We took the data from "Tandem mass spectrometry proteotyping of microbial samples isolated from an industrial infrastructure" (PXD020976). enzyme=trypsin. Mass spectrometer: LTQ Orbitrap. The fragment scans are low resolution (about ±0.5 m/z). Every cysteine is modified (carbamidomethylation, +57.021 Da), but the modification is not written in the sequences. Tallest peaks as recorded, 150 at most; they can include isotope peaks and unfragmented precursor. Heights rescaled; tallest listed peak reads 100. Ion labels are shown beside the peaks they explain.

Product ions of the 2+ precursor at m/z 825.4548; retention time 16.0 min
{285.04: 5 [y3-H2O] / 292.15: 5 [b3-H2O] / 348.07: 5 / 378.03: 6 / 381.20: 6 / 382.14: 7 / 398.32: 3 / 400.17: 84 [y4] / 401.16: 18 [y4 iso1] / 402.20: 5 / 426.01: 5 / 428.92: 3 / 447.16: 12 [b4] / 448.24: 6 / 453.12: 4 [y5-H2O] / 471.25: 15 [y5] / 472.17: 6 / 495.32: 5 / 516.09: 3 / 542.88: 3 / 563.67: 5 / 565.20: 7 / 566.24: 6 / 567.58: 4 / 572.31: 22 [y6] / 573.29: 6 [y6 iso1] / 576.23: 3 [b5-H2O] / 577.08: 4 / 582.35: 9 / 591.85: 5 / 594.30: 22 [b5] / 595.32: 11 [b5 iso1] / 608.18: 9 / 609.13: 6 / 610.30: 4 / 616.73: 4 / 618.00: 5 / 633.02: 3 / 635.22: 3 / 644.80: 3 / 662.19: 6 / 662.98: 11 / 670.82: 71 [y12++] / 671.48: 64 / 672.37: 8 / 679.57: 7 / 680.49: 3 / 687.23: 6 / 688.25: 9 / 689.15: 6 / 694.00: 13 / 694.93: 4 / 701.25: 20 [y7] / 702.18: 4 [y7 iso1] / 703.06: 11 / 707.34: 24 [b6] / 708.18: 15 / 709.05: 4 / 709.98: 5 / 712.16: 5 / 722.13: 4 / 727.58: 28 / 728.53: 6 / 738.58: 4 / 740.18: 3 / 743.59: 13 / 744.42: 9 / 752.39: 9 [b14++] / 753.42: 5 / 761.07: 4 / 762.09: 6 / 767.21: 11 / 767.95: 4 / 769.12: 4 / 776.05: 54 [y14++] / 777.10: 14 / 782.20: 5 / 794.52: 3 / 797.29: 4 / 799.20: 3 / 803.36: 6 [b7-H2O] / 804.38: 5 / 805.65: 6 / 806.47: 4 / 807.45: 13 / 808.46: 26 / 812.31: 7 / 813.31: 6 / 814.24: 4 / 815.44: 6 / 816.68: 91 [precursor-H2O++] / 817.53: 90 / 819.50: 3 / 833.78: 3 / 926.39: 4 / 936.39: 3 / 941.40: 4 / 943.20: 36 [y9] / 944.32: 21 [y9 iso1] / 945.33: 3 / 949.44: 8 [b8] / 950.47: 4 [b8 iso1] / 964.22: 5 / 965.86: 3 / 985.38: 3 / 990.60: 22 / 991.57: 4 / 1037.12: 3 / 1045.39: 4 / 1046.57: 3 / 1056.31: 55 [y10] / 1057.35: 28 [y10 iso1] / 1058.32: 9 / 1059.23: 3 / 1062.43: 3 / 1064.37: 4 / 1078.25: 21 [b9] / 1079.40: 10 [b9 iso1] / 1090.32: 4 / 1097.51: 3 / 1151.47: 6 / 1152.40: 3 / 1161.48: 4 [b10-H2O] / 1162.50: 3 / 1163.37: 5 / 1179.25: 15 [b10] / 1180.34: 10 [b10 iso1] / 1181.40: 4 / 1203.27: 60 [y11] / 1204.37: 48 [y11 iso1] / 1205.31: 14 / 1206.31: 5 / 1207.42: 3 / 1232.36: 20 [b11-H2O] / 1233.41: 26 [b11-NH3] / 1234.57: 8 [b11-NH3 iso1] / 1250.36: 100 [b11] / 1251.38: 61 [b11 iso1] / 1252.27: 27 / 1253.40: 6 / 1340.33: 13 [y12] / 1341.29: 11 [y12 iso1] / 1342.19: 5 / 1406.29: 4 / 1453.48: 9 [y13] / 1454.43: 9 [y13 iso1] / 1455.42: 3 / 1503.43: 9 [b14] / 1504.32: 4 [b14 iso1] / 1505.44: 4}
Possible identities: {"VPLHFLNQETAPGVK": 0.99}
Chemical formula: C76H120N20O21
Calculated mass: 1648.8937 Da
Backbone bonds with an ion: 11 of 14
Precursor neutral mass: 1648.895 Da
Order not shown by the fragments: N7-Q8, P12-V14